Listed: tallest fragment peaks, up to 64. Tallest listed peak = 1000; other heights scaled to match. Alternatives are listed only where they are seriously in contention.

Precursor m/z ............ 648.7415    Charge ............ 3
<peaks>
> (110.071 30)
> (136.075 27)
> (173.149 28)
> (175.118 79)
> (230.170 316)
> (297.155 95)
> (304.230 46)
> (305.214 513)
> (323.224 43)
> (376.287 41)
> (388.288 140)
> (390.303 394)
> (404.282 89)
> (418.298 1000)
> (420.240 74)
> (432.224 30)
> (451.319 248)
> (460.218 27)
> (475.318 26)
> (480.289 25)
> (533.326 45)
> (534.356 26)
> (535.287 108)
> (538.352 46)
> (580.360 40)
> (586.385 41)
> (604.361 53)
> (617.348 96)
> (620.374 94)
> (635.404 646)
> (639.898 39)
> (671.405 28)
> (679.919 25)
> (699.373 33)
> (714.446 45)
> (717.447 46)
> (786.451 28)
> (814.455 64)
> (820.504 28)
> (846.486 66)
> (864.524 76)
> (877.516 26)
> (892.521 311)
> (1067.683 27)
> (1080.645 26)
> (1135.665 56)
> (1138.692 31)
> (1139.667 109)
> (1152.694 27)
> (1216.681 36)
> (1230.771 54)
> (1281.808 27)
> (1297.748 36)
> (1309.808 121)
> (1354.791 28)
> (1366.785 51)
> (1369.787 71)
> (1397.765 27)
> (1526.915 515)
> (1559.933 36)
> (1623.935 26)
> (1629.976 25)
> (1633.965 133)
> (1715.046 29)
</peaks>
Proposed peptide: [TMTpro]-IPAQYK[TMTpro]PSK[TMTpro] (high)
Modified residues: a TMTpro tag on the N-terminus, a TMTpro tag on K6 and a TMTpro tag on K9
Elemental formula: C72[13C]21H153N15[15N]6O22
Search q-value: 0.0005
Source protein: Protein FAM162B (Fam162b, Q9CX19)
Neutral mass: 1943.203 Da
What each peak is: 136.08 [imm(Y)], 297.16 [int(PAQ)], 305.21 [intact tag], 390.30 [a1], 418.30 [b1], 451.32 [y1], 460.22 [int(PAQY)], 534.36 [y4++], 538.35 [y2], 586.39 [b3], 635.40 [y3], 671.41 [y6-NH3++], 679.92 [y6++], 714.45 [b4], 877.52 [b5], 892.52 [int(PAQYK[TMTpro])], 1230.77 [y5], 1281.81 [a6], 1309.81 [b6], 1526.92 [y8]

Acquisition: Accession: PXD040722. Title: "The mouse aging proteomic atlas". The material is from Mus musculus. Experimental condition: strain: C57BL/6J; genotype: wild type; mixed in run: ages 6, 15, 24 and 30 months. The sample was digested using trypsin. Acquired on Orbitrap Fusion Lumos.